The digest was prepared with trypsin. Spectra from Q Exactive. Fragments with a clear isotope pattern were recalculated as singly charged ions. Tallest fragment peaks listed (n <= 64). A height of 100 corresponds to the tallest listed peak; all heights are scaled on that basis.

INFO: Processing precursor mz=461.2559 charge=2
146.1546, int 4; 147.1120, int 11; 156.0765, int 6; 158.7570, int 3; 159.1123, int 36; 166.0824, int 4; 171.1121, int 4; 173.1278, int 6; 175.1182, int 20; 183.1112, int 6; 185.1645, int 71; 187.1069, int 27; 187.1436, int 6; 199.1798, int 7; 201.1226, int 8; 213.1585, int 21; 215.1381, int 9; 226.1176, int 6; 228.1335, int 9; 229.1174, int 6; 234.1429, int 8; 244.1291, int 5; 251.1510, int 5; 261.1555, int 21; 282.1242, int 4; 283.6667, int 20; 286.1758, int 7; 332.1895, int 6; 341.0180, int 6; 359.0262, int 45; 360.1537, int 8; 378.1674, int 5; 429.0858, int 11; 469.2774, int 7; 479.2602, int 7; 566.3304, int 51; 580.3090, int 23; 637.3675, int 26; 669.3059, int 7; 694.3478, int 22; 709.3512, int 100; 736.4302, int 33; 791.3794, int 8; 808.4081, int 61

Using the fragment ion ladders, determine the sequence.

Precursor m/z = 461.2559, charge = 2+, neutral mass = 920.497 Da.

y ladder (C-terminus first), start = water + proton (19.018):
y1 147.1120: +128.0942 = K
y2 261.1555: +114.0435 = N
y3 332.1895: +71.0340 = A
y4 479.2602: +147.0707 = F
y5 580.3090: +101.0488 = T
y6 709.3512: +129.0422 = E
y7 808.4081: +99.0569 = V
Last y ion to whole peptide (MH+): 113.10 = L/I

With a calculated mass of 920.497 Da, IVETFANK is the matched peptide. Telling L from I takes more than these masses.

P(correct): 99%
Fragment matches: 709.3512 -> y6, 185.1645 -> a2, 808.4081 -> y7, 580.3090 -> y5, 213.1585 -> b2, 261.1555 -> y2, 147.1120 -> y1, 791.3794 -> y7-NH3, 360.1537 -> internal ETF-H2O, 201.1226 -> internal VE-CO, 479.2602 -> y4, 229.1174 -> internal VE, 332.1895 -> y3, 378.1674 -> internal ETF, 244.1291 -> y2-NH3